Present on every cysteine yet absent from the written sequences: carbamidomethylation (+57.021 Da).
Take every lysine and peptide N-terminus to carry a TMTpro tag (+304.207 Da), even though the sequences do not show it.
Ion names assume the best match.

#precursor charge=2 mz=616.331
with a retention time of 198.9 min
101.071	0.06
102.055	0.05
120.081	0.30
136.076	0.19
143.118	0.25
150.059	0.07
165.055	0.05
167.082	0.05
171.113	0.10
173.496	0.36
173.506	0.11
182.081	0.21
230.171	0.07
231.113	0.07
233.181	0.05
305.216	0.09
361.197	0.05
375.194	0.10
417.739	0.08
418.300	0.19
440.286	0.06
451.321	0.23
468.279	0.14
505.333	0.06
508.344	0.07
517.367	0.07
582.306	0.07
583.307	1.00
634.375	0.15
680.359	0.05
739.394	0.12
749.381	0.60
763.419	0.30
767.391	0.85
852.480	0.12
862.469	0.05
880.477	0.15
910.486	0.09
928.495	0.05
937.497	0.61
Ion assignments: 182.081 = y1 +Y; 468.279 = b1 +Y; 583.307 = b2 +D; 680.359 = b3 +P; 767.391 = b4 +S; 880.477 = b5 +I; 937.497 = b6 +G; 749.381 = b4-18; 862.469 = b5-18; 440.286 = a1; 739.394 = a4; 852.480 = a5; 143.118 = internal-IG-28; 171.113 = internal-IG; 136.076 = immonium Y; 305.216 = tag ion
Peptide: YDPSIGIY (firm)
Mods: only the fixed ones; Chemical formula: C52[13C]7H87N9[15N]2O17; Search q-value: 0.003; Protein: Large ribosomal subunit protein uL5 (Rpl11, Q9CXW4); Residues: 119-126; Precursor neutral mass: 1230.647 Da; Order not fixed by the main ion series: none

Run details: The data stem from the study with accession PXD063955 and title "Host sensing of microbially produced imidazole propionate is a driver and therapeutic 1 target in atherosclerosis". Source organism: Mus musculus. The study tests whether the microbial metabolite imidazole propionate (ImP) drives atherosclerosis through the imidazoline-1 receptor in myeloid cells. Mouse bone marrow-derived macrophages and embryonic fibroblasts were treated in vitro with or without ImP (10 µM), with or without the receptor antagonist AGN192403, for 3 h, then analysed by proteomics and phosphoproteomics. The digestion used trypsin. Which instrument and fragmentation? Orbitrap Fusion and HCD.